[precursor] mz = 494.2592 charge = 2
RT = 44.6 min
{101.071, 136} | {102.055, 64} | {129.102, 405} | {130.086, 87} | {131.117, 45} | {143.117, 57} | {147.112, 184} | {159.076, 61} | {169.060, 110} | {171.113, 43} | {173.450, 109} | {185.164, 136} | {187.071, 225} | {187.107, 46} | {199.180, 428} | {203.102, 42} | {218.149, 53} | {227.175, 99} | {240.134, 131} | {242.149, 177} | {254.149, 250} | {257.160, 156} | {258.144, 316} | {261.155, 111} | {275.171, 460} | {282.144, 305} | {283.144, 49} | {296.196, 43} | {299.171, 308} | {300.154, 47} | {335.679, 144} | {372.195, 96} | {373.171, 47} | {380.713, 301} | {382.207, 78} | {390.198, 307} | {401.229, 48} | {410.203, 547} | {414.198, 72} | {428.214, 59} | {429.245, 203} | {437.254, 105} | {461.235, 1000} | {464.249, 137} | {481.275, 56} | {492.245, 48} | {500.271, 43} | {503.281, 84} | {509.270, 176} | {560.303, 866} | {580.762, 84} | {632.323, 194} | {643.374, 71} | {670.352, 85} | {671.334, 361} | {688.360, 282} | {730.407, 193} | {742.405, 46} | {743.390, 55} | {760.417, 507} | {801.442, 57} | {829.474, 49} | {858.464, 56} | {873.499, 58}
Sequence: EGLQVADQK
Probability: 99%
Could also be: none close
Explained intensity: 65%; Cleavages seen: 8 of 8; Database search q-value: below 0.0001; Protein's organism: [Clostridium] asparagiforme; Precursor neutral mass: 986.504 Da
Peak labels:
101.071 Imm-Q
102.055 a(1)
129.102 y(1)-H2O
130.086 y(1)-NH3
143.117 internal GL-CO
147.112 y(1)
159.076 a(2)
169.060 b(2)-H2O
171.113 internal GL
187.071 b(2)
242.149 internal LQ
257.160 y(2)-H2O
258.144 y(2)-NH3
275.171 y(2)
282.144 b(3)-H2O
299.171 internal GLQ
300.154 b(3)
335.679 y(6)-H2O²⁺
373.171 y(3)-NH3
390.198 y(3)
401.229 y(7)²⁺
410.203 b(4)-H2O
414.198 internal QVAD
428.214 b(4)
461.235 y(4)
509.270 b(5)-H2O
560.303 y(5)
670.352 y(6)-H2O
671.334 y(6)-NH3
688.360 y(6)
801.442 y(7)
858.464 y(8)
Apparently also in the isolation window: LIKELENK, charge 2, m/z 493.80; its peaks: b(2) 227.175, y(2) 261.155, y(4) 503.281, y(5) 632.323, y(6) 760.417, y(7) 873.499

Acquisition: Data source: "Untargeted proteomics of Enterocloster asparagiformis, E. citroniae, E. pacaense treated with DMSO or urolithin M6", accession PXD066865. Conditions of this sample: material: cell lysate; treatment: vehicle (DMSO); time: 4 h. Proteins were cut into peptides with trypsin. Instrument used: Orbitrap Fusion.